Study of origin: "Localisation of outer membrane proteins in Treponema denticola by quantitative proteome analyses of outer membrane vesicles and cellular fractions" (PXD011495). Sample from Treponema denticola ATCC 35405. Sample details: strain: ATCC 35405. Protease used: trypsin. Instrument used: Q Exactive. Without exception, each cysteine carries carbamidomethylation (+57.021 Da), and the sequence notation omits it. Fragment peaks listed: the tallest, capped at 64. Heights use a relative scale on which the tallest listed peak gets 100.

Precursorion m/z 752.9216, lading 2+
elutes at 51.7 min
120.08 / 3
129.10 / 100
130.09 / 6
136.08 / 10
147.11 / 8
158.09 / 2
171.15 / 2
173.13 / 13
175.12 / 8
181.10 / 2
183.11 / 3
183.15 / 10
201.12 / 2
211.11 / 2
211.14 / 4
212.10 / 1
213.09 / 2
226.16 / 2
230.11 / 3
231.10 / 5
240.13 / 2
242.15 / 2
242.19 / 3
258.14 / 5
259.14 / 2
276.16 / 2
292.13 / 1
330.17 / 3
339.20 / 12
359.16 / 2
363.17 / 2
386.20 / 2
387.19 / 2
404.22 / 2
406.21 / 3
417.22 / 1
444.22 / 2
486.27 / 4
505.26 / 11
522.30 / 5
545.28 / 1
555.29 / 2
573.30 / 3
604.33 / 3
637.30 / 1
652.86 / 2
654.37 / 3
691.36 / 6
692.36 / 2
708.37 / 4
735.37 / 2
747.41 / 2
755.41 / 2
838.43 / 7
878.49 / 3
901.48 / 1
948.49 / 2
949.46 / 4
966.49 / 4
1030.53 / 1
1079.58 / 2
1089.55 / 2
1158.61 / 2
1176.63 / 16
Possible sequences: {"SLKPIQFSVTQEK": "firm, 99%"}
Error: -0.7 ppm
Share of listed intensity explained: 69%
Source protein: Peptide methionine sulfoxide reductase MsrA (msrA, Q73PT7)
Organism: Treponema denticola
Measured neutral mass: 1503.829 Da
Residues whose order the peaks leave open: S1-L2, Q11-E12
Matched peaks:
* 120.08 = immonium F
* 129.10 = y1-H2O
* 130.09 = y1-NH3
* 147.11 = y1
* 173.13 = a2
* 183.11 = b2-H2O
* 201.12 = b2
* 258.14 = y2-H2O
* 339.20 = internal PIQ
* 359.16 = internal TQE
* 363.17 = internal QFS
* 386.20 = y3-H2O
* 387.19 = y3-NH3
* 404.22 = y3
* 486.27 = internal PIQF
* 505.26 = y4
* 573.30 = internal PIQFS
* 604.33 = y5
* 652.86 = y11++
* 691.36 = y6
* 838.43 = y7
* 948.49 = y8-H2O
* 949.46 = y8-NH3
* 966.49 = y8
* 1079.58 = y9
* 1158.61 = y10-H2O
* 1176.63 = y10